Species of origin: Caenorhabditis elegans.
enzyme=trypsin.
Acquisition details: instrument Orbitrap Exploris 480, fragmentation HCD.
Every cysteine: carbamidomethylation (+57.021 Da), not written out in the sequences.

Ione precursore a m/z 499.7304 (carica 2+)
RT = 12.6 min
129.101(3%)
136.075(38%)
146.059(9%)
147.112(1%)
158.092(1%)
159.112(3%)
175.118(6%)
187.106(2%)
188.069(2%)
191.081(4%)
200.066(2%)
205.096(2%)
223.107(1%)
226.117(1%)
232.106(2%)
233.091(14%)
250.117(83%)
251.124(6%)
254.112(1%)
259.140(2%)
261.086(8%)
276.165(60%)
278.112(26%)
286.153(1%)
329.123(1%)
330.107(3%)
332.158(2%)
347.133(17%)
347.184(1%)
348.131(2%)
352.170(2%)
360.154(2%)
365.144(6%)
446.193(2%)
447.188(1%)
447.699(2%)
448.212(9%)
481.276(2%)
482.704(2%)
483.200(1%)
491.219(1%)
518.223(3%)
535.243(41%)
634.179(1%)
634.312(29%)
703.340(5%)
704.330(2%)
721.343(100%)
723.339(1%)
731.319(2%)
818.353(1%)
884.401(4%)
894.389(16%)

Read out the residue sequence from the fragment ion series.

Precursor m/z 499.7304 at 2+ works out to 997.446 Da neutral mass.

We read the y series from the C-terminus, starting from water plus a proton (19.018):
y1 175.118: +156.100 = R
y2 276.165: +101.047 = T
y4 448.212: +172.047 = a gap that may be D + G (this step gives no order)
y5 535.243: +87.031 = S
y6 634.312: +99.069 = V
y7 721.343: +87.031 = S
y8 884.401: +163.058 = Y
Between the last y ion and the whole peptide (MH+): 114.05 = N

b series (read from the N-terminus; start 1.007, a proton):
b2 278.112: +277.105 = a gap that may be N + Y (this step gives no order)
b3 365.144: +87.032 = S

That gives NYSVS<gap 172.047>TR; these steps do not settle the rest.

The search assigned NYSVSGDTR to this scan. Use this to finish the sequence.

172.047: GD, 172.048 by calculation
The peptide's calculated mass is 997.446 Da.

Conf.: 0.99
Assigned peaks: 136.075 is imm. Y, 158.092 is y1-NH3, 159.112 is int SV-CO, 175.118 is y1, 187.106 is int SV, 250.117 is a2, 259.140 is y2-NH3, 261.086 is b2-NH3, 276.165 is y2, 278.112 is b2, 347.133 is b3-H2O, 352.170 is y7-H2O 2+, 365.144 is b3, 447.188 is b4-NH3, 448.212 is y4, 491.219 is precursor-NH3 2+, 518.223 is y5-NH3, 535.243 is y5, 634.312 is y6, 703.340 is y7-H2O, 721.343 is y7, 884.401 is y8